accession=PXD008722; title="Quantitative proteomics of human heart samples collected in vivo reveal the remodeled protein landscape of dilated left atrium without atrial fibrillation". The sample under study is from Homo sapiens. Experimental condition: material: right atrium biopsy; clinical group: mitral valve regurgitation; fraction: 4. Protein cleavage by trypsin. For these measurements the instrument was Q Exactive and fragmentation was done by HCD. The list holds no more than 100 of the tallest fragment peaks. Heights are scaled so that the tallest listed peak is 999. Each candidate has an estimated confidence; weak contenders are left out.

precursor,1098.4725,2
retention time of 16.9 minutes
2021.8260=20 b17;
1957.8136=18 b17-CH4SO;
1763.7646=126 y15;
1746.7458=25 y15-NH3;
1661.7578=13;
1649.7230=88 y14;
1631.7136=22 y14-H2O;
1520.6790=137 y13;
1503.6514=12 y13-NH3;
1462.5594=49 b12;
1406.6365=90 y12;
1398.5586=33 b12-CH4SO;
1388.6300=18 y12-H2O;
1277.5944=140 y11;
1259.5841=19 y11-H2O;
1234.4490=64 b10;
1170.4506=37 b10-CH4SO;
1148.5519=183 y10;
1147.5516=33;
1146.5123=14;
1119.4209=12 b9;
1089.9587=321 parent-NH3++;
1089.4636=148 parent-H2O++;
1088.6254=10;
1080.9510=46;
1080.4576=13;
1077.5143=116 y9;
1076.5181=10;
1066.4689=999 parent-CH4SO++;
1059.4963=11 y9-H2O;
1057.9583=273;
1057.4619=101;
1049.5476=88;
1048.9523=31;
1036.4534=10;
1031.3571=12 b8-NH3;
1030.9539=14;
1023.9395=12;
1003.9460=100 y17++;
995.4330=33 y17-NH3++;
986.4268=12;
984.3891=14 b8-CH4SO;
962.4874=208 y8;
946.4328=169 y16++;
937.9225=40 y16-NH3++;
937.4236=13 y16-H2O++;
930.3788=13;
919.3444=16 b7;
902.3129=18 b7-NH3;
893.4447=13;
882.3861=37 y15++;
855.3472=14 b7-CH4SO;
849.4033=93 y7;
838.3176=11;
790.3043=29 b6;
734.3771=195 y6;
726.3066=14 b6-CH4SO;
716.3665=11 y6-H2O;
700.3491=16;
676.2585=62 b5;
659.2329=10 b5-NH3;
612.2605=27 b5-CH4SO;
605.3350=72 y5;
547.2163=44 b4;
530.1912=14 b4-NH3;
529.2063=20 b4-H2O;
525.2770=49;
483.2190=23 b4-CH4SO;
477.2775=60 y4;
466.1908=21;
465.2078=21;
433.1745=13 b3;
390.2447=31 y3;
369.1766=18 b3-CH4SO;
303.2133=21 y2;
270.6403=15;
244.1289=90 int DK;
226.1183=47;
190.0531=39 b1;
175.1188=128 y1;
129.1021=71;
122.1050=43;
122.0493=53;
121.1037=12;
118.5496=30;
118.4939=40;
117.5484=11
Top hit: [Acetyl]-M[Oxidation]DKNENEEADLDEQSSKR [99%]
Modified residues: acetylation on the N-terminus and oxidation on M1; Molecular formula: C85H138N26O40S; Calculated mass: 2194.9284 Da; Precursor mass error: +0.9 ppm; Cleavages seen: 17 of 17; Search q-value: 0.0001; Species: Homo sapiens; Neutral mass: 2194.930 Da